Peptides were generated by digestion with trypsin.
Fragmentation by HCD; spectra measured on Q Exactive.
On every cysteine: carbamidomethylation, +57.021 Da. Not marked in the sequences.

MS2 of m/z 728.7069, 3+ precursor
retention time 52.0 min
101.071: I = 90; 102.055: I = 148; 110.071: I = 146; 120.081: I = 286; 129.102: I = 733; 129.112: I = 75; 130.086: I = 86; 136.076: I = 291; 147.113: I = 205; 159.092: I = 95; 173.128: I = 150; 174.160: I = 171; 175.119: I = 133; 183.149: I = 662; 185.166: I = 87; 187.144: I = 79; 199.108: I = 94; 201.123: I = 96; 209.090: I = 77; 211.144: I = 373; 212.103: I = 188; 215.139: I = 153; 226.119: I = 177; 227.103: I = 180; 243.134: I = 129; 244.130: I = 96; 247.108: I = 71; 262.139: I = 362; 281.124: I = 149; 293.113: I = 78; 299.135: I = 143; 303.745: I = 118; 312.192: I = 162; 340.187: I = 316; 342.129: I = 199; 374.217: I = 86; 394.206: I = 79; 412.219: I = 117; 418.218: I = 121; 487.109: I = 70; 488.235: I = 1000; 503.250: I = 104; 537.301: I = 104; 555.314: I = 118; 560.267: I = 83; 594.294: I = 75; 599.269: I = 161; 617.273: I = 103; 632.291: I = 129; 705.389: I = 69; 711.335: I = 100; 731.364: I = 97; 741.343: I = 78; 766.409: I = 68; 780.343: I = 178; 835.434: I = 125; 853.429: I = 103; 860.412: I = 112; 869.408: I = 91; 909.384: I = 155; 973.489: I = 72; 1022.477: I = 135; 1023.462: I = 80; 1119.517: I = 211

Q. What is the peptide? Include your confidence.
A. DKPLTPNSLVPLEYEPEDK
ID confidence: 99%

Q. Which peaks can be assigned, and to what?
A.
mz,ion
102.055,immonium E
129.102,y1-H2O
130.086,y1-NH3
136.076,immonium Y
147.113,y1
226.119,b2-H2O
227.103,b2-NH3
244.130,b2
262.139,y2
281.124,internal-PNS-H2O
299.135,internal-PNS
312.192,internal-PLT
340.187,internal-PLE
342.129,internal-PED
412.219,internal-PNSL
418.218,b8-H2O++
488.235,y4
503.250,internal-PLEY
537.301,b5-H2O
555.314,b5
560.267,y9++
599.269,y5-H2O
617.273,y5
632.291,internal-PLEYE
766.409,b7
780.343,y6
835.434,b8-H2O
909.384,y7
1022.477,y8
1119.517,y9

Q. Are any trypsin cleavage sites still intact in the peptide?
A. The peptide contains none.

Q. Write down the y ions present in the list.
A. y1, y2, y4, y5, y6, y7, y8 and y9.